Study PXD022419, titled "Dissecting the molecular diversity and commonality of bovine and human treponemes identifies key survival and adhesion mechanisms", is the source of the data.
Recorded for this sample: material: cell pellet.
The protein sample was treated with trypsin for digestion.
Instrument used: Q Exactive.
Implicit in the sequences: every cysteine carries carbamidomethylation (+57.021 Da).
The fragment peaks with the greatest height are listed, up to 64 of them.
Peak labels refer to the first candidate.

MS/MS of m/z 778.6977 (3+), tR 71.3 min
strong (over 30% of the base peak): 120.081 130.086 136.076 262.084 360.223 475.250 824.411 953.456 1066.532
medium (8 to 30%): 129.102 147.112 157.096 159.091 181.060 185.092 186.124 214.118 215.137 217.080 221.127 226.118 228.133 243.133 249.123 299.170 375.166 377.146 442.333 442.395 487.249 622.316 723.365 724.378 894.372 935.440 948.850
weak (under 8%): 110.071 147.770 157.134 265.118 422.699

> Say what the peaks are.
- immonium F, 120.081
- a2, 129.102
- y1-NH3, 130.086
- immonium Y, 136.076
- y1, 147.112
- b2, 157.096
- int NV-CO, 186.124
- int NV, 214.118
- int IE-CO, 215.137
- int TD, 217.080
- int TF-CO, 221.127
- b3-H2O, 226.118
- int LN, 228.133
- int IE, 243.133
- int TF, 249.123
- int NM[Oxidation], 262.084
- int YT, 265.118
- int ALN, 299.170
- y3, 360.223
- int LNM[Oxidation], 375.166
- int FDN, 377.146
- y4, 475.250
- y5, 622.316
- y6, 723.365
- y7, 824.411
- b9, 894.372
- y8-H2O, 935.440
- y8, 953.456
- y9, 1066.532

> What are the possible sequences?
VGSYTDEAALNM[Oxidation]IETTFDNVK [99%]

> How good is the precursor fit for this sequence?
Theory gives m/z 778.6984; the error is then -0.9 ppm.

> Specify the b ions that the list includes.
b2 and b9.

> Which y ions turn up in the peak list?
y1, y3, y4, y5, y6, y7, y8 and y9.